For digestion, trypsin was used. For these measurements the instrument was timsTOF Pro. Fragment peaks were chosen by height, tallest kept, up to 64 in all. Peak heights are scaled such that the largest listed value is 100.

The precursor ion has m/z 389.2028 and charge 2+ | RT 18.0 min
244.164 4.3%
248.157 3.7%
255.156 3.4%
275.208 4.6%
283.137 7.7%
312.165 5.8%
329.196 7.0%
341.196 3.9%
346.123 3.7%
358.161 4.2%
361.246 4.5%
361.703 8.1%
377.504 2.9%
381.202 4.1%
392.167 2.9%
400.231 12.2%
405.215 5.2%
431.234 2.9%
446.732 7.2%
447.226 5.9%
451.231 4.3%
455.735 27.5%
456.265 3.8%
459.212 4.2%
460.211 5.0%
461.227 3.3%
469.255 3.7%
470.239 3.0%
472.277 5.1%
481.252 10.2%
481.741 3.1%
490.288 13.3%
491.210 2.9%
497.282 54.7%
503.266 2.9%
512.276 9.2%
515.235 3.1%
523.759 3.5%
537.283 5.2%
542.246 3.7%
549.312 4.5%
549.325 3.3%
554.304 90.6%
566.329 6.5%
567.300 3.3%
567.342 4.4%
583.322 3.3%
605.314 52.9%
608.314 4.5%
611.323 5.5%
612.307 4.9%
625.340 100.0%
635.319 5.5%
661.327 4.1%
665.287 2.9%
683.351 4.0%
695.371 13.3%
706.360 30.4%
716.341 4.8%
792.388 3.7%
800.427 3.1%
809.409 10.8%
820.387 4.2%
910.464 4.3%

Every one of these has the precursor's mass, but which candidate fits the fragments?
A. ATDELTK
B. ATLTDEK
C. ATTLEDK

ATDELTK, listed as A. The matched b and y ions number 5 for A, 2 for B and 2 for C.

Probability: 99%
Marked peaks:
| m/z | ion |
|---|---|
| 248.157 | y2 |
| 361.246 | y3 |
| 472.277 | y4-H2O |
| 490.288 | y4 |
| 605.314 | y5 |
| 706.360 | y6 |